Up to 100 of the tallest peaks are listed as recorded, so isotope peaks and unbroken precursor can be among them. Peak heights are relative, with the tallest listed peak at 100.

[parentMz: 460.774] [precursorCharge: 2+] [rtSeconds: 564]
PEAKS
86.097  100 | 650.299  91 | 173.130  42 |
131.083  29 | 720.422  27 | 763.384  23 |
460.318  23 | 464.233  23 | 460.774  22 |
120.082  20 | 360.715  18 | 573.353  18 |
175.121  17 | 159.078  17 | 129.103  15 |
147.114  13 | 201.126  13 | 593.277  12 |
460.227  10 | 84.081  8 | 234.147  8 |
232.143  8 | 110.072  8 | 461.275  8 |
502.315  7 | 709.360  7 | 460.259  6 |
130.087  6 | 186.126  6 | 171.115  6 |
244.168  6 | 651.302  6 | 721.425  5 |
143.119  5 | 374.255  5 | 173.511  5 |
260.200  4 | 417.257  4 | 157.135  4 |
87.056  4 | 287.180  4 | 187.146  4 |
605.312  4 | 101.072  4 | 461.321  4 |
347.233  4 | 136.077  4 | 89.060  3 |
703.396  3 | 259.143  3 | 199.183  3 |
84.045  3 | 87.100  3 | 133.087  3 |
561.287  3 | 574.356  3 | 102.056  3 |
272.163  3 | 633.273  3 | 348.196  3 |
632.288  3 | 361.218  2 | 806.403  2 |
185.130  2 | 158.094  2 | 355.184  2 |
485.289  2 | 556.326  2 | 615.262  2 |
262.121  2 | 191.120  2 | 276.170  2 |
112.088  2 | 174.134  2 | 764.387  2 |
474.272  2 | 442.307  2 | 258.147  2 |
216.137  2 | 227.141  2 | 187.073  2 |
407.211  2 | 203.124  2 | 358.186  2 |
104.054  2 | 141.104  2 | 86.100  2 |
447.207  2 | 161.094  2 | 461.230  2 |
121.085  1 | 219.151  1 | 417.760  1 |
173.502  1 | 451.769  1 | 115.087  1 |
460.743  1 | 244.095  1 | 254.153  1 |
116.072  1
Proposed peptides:
#1 TVFERIR [uncertain, 45%]
#2 anything else [uncertain, 55%]
Measured neutral mass: 919.533 Da
Peak assignments: L/I immonium 86.097; a2 173.130; y5 720.422; precursor++ 460.774; F immonium 120.082; y5++ 360.715; y4 573.353; y1 175.121; b2 201.126; precursor++ 13C 461.275; y5 13C 721.425; y4++ 287.180; y5-NH3 703.396; E-H2O immonium 84.045; L/I immonium 13C 87.100; y4 13C 574.356; E immonium 102.056; b3 348.196; y5++ 13C 361.218; y1-NH3 158.094; y4-NH3 556.326; R-NH3 immonium 112.088; a2 13C 174.134; F immonium 13C 121.085; precursor-H2O++ 451.769

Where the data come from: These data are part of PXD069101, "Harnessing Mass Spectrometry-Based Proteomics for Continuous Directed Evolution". The sample was obtained from Saccharomyces cerevisiae. The peptides result from digestion with trypsin. Ion dissociation was performed by HCD.